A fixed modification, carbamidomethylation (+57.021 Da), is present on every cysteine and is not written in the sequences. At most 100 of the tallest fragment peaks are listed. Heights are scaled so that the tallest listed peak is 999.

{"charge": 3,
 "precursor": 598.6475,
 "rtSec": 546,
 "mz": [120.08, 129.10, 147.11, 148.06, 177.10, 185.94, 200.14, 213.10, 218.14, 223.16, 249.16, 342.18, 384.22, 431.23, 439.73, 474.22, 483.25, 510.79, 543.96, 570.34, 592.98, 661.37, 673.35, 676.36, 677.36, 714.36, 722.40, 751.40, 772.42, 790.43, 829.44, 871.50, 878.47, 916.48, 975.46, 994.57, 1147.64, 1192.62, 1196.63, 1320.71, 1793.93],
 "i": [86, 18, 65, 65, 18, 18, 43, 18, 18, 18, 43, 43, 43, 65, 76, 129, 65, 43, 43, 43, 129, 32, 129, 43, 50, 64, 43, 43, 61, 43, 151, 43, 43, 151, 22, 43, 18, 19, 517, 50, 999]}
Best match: RFKNGFQSGVAKPQTE
Confidence: 90%
Elemental formula: C79H124N24O24
Calculated monoisotopic mass: 1792.9220 Da
Precursor mass error: -0.8 ppm
Explained intensity: 59%
Stretches of unproven order: R1-Q7, P13-T15
Explained peaks: immonium F at 120.08 | y1 at 148.06 | b7(2+) at 439.73 | y4 at 474.22 | b8(2+) at 483.25 | prec-17(3+) at 592.98 | y6 at 673.35 | y7 at 772.42 | y8 at 829.44 | b7 at 878.47 | y9 at 916.48 | b11 at 1192.62 | b12 at 1320.71 | prec at 1793.93

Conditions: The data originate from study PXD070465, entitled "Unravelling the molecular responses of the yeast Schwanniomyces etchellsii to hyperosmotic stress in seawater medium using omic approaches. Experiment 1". Experimental condition: organism: Schwanniomyces etchellsii; strain: CECT 11406; material: yeast cells. The protease here was trypsin. Instrument for these spectra: TripleTOF 6600+.